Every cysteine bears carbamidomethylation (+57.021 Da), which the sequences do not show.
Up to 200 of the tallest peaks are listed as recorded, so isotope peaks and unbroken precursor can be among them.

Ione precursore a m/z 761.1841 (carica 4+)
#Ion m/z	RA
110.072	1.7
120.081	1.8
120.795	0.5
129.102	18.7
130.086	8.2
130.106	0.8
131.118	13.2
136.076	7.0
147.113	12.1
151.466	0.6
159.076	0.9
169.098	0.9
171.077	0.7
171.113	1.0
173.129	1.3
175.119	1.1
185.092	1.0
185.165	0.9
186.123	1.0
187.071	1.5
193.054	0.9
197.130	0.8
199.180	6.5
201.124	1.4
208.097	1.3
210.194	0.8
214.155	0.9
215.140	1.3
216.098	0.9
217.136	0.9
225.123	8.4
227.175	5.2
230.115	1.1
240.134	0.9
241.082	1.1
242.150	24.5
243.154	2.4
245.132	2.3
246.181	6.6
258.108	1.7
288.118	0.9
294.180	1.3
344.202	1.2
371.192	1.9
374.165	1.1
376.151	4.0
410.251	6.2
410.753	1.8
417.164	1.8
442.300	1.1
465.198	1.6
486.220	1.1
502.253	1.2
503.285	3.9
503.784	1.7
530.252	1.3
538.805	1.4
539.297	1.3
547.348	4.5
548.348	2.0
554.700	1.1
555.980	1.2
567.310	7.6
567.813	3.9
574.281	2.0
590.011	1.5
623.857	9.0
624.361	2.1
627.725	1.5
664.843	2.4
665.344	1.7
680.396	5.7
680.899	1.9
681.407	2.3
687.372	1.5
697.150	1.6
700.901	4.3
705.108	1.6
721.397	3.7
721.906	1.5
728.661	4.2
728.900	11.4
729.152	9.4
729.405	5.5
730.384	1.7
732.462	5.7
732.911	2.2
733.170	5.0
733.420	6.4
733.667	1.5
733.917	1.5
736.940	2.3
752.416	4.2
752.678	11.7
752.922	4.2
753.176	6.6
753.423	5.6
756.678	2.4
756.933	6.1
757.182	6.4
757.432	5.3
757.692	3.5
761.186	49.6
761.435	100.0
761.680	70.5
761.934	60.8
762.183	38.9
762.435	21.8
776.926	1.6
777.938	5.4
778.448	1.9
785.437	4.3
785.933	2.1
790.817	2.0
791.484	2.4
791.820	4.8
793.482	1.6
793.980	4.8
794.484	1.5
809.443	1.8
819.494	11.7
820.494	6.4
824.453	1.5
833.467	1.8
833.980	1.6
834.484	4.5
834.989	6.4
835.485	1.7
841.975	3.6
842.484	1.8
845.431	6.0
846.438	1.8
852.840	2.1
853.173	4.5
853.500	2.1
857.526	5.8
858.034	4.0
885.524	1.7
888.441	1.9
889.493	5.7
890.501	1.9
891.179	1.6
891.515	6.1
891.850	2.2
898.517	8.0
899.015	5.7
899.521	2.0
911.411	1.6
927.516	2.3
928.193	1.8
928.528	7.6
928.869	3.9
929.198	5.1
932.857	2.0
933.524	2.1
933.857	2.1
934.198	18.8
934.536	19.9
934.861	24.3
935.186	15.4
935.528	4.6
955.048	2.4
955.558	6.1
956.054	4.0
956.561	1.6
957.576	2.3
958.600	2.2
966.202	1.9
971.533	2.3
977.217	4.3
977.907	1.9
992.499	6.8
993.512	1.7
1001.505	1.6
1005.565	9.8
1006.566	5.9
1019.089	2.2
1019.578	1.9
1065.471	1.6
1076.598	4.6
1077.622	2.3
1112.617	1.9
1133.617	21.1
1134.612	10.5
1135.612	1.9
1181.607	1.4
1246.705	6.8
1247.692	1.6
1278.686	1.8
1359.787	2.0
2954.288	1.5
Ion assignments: y1-H2O = 129.102, y1-NH3 = 130.086, y1-H2O+i = 130.106, y1 = 147.113, int(DA-CO) = 159.076, int(LG) = 171.113, int(TV-CO) = 173.129, int(GK) = 186.123, int(DA) = 187.071, int(TI-H2O) = 197.130, int(LL-CO) = 199.180, int(TV) = 201.124, a2 = 214.155, int(TI) = 215.140, b2-NH3 = 225.123, int(LL) = 227.175, int(QE-CO) = 230.115, b2 = 242.150, b2+i = 243.154, y2 = 246.181, int(QE) = 258.108, b3 = 371.192, y8^2 = 410.251, y8^2+i = 410.753, y4-H2O = 442.300, b4 = 486.220, y10^2 = 503.285, y10^2+i = 503.784, y11^2 = 538.805, y5 = 547.348, y5+i = 548.348, y12^2 = 567.310, y12^2+i = 567.813, y13^2 = 623.857, y13^2+i = 624.361, b12^2 = 664.843, b12^2+i = 665.344, y14^2 = 680.396, y14^2+i = 680.899, y14^2+2i = 681.407, y27^4 = 700.901, y21^3 = 705.108, b13^2 = 728.900, b13^2+i = 729.405, y7 = 732.462, y28^4 = 732.911, y15^2 = 736.940, p-H2O^4 = 756.678, p-NH3^4 = 756.933, p-NH3^4+i = 757.182, p-NH3^4+2i = 757.432, p^4 = 761.186, p^4+i = 761.435, p^4+2i = 761.680, p^4+3i = 761.934, b14-NH3^2 = 776.926, b14^2 = 785.437, b14^2+i = 785.933, y23^3 = 790.817, y16^2 = 793.482, y8 = 819.494, y8+i = 820.494, b15-NH3^2 = 833.467, b15^2 = 841.975, b15^2+i = 842.484, y25^3 = 852.840, y25^3+i = 853.173, y25^3+2i = 853.500, y17^2 = 857.526, y17^2+i = 858.034, b16-H2O^2 = 889.493, y26^3 = 891.179, b16^2 = 898.517, b16^2+i = 899.015, b16^2+2i = 899.521, b8-H2O = 911.411, b27^3 = 932.857, y27^3 = 934.198, y27^3+i = 934.536, b17^2 = 955.048, y19^2 = 957.576, y10 = 1005.565, y10+i = 1006.566, b19^2 = 1019.089, y11 = 1076.598, y12 = 1133.617, y12+i = 1134.612, y12+2i = 1135.612, y13 = 1246.705, y14 = 1359.787
Match: LQEDADKEAKTVKLLLLGAGESGKSTIVK (confidence 99%)
PTMs: none
Monoisotopic mass: 3040.7020 Da
Explained intensity: 65%
Bond coverage: 20 of 28
Protein: Guanine nucleotide-binding protein G(t) subunit alpha-2 (GNAT2, P19087)
Observed mass: 3040.707 Da

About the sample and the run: Organism of origin: Homo sapiens. The proteins had been digested by trypsin. Fragmentation by HCD.